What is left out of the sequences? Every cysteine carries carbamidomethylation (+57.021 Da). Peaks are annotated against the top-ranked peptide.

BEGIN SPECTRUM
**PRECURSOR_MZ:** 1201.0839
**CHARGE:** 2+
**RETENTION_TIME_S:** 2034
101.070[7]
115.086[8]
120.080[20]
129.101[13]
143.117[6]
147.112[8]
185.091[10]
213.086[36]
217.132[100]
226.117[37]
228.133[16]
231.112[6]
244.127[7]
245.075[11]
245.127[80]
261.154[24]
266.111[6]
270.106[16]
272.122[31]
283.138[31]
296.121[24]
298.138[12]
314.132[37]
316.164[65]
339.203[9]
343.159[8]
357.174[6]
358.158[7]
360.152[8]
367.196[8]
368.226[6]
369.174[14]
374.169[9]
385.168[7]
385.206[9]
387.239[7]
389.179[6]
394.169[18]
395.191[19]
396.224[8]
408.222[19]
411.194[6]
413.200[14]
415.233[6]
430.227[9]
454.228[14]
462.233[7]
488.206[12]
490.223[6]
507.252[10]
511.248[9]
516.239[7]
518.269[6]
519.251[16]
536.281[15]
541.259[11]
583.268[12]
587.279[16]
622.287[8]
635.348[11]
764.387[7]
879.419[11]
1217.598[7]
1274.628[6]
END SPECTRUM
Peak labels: {"y1 +K": 147.11, "y2 +N": 261.15, "y3 +F": 408.22, "y4 +Q": 536.28, "y5 +V": 635.35, "y6 +E": 764.39, "y7 +D": 879.42, "y10 +PQI": 1217.60, "y11 +G": 1274.63, "b3 +VGD": 272.12, "b4 +P": 369.17, "b5 +F": 516.24, "b6 +A": 587.28, "y4-18": 518.27, "y4-17": 519.25, "a2": 129.10, "a3": 244.13, "int. GDP": 270.11, "int. QGP": 283.14, "int. PDT-18": 296.12, "int. PDT": 314.13, "int. PFA": 316.16, "int. PQI": 339.20, "int. QID": 357.17, "int. IDE": 358.16, "int. DPF": 360.15, "int. APDT": 385.17, "int. GPQI": 396.22, "int. QGPQ": 411.19, "int. PDTV": 413.20, "int. PQID": 454.23, "int. PDTVQ": 541.26, "int. PQIDE": 583.27, "imm. Q": 101.07, "imm. F": 120.08}
Putative IDs:
1. VGDPFAPDTVQGPQIDEVQFNK [confident, 99%]
Modified residues: none
Molecular formula: C107H161N27O36
Calculated monoisotopic mass: 2400.1598 Da
Precursor mass error: -2.7 ppm
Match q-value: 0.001
Precursor neutral mass: 2400.153 Da
Order not shown by the fragments: V1-D3, P7-Q11, P13-I15

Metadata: The study's record names Rattus norvegicus and Clonorchis sinensis. Sample details: time: adult stage. Digestion of the proteins employed trypsin. Instrument used: LTQ Orbitrap Elite.